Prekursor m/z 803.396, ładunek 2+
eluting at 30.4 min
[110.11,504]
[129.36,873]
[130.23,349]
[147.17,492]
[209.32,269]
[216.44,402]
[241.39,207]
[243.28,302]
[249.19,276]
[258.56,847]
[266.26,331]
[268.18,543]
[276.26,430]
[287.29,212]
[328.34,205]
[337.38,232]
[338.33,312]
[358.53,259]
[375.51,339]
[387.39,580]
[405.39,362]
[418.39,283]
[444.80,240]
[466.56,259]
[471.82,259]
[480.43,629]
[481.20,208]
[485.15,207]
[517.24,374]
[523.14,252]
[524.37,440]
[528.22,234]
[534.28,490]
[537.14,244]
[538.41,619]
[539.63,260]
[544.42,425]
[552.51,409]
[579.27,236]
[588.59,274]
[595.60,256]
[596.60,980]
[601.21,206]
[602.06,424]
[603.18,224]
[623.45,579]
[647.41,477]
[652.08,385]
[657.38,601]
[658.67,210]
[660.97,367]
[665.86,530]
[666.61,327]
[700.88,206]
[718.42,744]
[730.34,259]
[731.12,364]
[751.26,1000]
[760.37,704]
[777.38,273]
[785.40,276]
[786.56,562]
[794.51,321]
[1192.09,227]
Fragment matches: y1 +K at 147.17, y2 +E at 276.26, y3 +E at 405.39, y4 +E at 534.28, y5 +L at 647.41, y6 +A at 718.42, y10^2 at 596.60, y11^2 +E at 660.97, b6 at 623.45, b7 +H at 760.37, b8^2 +Q at 444.80, b9^2 +A at 480.43, b10^2 +L at 537.14, b12^2 +EE at 665.86, b3-H2O at 268.18, a5 at 524.37, precursor-H2O^2 at 794.51, immonium H at 110.11
Leading candidate: ATLEHAHQALEEEK (near certain)
Chemical formula: C68H108N20O25
Calculated monoisotopic mass: 1604.7794 Da
Intensity explained: 36%
Bond coverage: 10 of 13
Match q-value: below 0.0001
Protein match: Guanylate cyclase soluble subunit alpha-1 (Gucy1a1, Q9ERL9)
Residues: 434-447
Observed mass: 1604.777 Da

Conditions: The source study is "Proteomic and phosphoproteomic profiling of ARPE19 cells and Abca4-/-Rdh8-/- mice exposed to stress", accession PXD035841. The study covers Homo sapiens and Mus musculus. Sample conditions: genotype: Abca4-/-Rdh8-/- double knockout; material: retina. Proteins were digested with trypsin. Acquisition: HCD on Orbitrap Fusion Lumos. MS2 resolution: low (0.5 m/z tolerance).